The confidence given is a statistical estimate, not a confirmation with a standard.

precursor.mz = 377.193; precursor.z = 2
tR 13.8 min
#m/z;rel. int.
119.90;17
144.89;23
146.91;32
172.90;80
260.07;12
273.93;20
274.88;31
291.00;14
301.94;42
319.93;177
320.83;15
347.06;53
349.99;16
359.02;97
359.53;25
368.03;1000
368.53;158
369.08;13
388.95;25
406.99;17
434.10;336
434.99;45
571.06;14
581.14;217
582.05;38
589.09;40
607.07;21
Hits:
#1 DGFSSLK (98%)
Formula: C33H52N8O12
Explained intensity: 84%
Observed mass: 752.371 Da
Order not shown by the fragments: D1-G2
Identified fragments: {"y1 +K": 146.91, "y2 +L": 260.07, "y3 +S": 347.06, "y4 +S": 434.10, "y5 +F": 581.14, "b2 +DG": 172.90, "b3 +F": 319.93, "b4 +S": 406.99, "b6 +SL": 607.07, "b3-H2O": 301.94, "b4-H2O": 388.95, "b6-H2O": 589.09, "a2": 144.89, "prec-H2O^2": 368.03, "immonium F": 119.90, "y4 13C": 434.99, "y5 13C": 582.05}

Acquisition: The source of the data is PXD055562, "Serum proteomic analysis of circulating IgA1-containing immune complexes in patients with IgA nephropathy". The specimen is from Homo sapiens. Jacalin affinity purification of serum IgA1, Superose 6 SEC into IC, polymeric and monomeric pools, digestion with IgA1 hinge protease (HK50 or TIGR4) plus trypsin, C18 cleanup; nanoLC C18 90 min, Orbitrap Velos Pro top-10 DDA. The protein sample was treated with trypsin for digestion. The instrument in this experiment was LTQ Orbitrap Velos. Fragments were measured at unit resolution, so match them within 0.5 m/z.